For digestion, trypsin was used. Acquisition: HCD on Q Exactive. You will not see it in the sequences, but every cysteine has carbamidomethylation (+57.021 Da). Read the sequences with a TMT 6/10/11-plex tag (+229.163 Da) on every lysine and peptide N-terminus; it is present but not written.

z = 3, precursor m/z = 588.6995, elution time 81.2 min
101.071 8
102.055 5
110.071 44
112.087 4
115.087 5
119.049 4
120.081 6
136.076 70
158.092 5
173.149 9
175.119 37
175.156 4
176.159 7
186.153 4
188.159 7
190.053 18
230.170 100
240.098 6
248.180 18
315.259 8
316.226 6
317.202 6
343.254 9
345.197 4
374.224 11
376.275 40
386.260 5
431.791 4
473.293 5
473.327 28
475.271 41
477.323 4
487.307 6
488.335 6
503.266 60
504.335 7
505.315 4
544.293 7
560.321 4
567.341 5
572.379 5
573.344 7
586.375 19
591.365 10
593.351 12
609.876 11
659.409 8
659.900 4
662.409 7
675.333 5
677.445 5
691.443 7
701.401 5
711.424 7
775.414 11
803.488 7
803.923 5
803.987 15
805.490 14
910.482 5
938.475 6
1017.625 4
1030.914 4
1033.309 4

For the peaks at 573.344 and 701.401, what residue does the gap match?
A gap of 128.057 fits glutamine (Q), residue mass 128.059.

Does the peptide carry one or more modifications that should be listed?
No, nothing to report.

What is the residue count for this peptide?
The peptide is 11 residues long.

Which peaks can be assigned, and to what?
y1 (175.119) | y5 (593.351) | y10(2+) (711.424) | b1 (343.254) | b3 (573.344) | b4 (701.401) | b6(2+) (586.375) | b8(2+) (691.443) | y1-NH3 (158.092) | a1 (315.259) | imm. Q (101.071) | imm. E (102.055) | imm. H (110.071) | imm. R-NH3 (112.087) | whole tag (230.170)

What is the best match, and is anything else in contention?
LTEQLKPLHAR
Assignment confidence: 99%

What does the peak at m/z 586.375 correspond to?
m/z 586.375: b6(2+), the first 6 residues (LTEQLK), charge 2+.

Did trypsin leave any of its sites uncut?
No missed cleavages.

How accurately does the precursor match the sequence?
The m/z calculates to 588.7014, so the error is -3.2 ppm.